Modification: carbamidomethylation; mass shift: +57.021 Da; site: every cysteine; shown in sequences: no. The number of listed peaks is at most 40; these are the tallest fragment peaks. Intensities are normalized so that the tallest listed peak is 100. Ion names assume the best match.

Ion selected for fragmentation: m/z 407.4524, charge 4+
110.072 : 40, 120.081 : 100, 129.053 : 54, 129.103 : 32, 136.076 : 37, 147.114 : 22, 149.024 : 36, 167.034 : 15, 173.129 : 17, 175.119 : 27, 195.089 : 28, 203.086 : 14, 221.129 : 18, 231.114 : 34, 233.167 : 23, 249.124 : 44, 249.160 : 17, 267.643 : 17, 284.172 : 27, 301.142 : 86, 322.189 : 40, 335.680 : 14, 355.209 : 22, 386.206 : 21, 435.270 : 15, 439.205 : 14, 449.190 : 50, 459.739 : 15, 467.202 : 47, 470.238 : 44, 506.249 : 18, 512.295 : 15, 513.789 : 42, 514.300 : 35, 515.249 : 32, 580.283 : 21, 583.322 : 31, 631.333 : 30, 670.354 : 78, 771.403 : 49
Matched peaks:
m/z 147.11: y1
m/z 284.17: y2
m/z 355.21: y3
m/z 470.24: y4
m/z 583.32: y5
m/z 670.35: y6
m/z 335.68: y6^2+
m/z 771.40: y7
m/z 386.21: y7^2+
m/z 459.74: y8^2+
m/z 631.33: y11^2+
m/z 195.09: b2
m/z 467.20: b5
m/z 580.28: b6
m/z 129.10: y1-18
m/z 449.19: b5-18
m/z 439.21: a5
m/z 221.13: internal FT-28
m/z 231.11: internal FT-18
m/z 249.12: internal FT
m/z 110.07: imm H
m/z 120.08: imm F
Ranked matches:
#1 GHNGTIEFTSLDAHK, confident, 99%
PTMs: none; Backbone bonds with an ion: 12 of 14; From protein: Serine/threonine-protein kinase VRK2 (VRK2, Q86Y07); Position in protein: 209-223; Neutral mass: 1625.780 Da; Residues the ladder does not order: G1-H2, N3-G4

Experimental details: The material is from Homo sapiens. For digestion, trypsin was used. The method of fragmentation was HCD.